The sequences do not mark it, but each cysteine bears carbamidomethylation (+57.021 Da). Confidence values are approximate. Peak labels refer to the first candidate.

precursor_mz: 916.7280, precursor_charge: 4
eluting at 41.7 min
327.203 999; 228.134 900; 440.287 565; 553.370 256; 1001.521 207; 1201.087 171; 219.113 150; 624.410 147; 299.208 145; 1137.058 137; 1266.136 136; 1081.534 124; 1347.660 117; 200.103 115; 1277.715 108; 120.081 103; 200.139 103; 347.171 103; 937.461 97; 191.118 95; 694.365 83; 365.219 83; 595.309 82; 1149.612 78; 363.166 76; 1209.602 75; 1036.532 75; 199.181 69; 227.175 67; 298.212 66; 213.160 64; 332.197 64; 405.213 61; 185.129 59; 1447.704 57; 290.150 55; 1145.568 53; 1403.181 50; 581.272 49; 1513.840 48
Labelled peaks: y3 +FAK = 365.219; y5 +TE = 595.309; y8 +NEV = 937.461; y9 +V = 1036.532; y10 +L = 1149.612; y11 +K = 1277.715; y13 +HV = 1513.840; y17^2 = 1001.521; y18^2 +C = 1081.534; y19^2 +Q = 1145.568; y20^2 +Q = 1209.602; y21^2 +L = 1266.136; y22^2 +Y = 1347.660; b2 +[Carbamyl]-AL = 228.134; b3 +V = 327.203; b4 +L = 440.287; b5 +I = 553.370; b6 +A = 624.410; y19-NH3^2 = 1137.058; y20-NH3^2 = 1201.087; y23-NH3^2 = 1403.181; a2 = 200.139; a3 = 299.208; internal-IA = 185.129; internal-AF-CO = 191.118; internal-LI-CO = 199.181; internal-AQ = 200.103; internal-LV = 213.160; internal-AF = 219.113; internal-LI = 227.175; internal-AFA = 290.150; internal-LIA = 298.212; internal-IAF = 332.197; internal-FAQ = 347.171; internal-AQY = 363.166; internal-QYL = 405.213; imm. F = 120.081
Top hit: [Carbamyl]-ALVLIAFAQYLQQCPFEDHVKLVNEVTEFAK (90%)
Molecular formula: C169H259N41O48S
Error: +0.6 ppm
Matched intensity: 97%
Backbone bonds with an ion: 18 of 30
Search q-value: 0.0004
Source protein: Albumin (ALB, P02768)
Residues: 45-75
Observed mass: 3662.883 Da
Stretches of unproven order: A1-L2, F7-Q9, P15-D18, H19-V20, N24-V26, T27-E28, F29-K31

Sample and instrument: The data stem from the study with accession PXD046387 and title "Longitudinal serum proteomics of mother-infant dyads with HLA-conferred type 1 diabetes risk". Taxon: Homo sapiens. Sample details: material: serum; clinical group: HLA-conferred type 1 diabetes risk; time: time of delivery. Enzyme: trypsin. MS2 spectra: HCD, acquired on Q Exactive HF.